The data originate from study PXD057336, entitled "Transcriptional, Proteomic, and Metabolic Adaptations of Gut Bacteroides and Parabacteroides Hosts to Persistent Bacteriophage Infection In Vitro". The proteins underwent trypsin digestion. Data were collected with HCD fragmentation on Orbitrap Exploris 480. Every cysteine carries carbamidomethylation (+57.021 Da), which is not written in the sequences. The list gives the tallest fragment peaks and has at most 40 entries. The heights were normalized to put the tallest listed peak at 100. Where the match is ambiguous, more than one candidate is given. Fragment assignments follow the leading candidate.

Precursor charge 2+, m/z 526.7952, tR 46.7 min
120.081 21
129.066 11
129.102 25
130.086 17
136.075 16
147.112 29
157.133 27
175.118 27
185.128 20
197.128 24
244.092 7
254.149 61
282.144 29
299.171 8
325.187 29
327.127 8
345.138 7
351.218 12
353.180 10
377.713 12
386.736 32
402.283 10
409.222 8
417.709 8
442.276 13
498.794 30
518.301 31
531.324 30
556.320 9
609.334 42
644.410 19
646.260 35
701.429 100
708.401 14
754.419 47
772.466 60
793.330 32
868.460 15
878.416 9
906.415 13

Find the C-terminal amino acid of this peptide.
Arginine, i.e. R.

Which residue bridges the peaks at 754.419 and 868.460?
The gap equals 114.041 and corresponds to asparagine (N), which has a residue mass of 114.043.

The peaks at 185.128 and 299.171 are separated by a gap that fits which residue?
The gap equals 114.043 and corresponds to asparagine (N), which has a residue mass of 114.043.

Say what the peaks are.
{"175.12": "y1", "442.28": "y4", "556.32": "y5", "754.42": "y7", "377.71": "y7 2+", "868.46": "y8", "185.13": "b2", "299.17": "b3", "282.14": "b3-NH3", "157.13": "a2", "325.19": "int LNP"}

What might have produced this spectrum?
1. ALNPTNPVAR | high
Probably mixed in: AGDTVTVAYR [z=2] - b2 129.07, b3 244.09, b4 345.14, y5 609.33, y6 708.40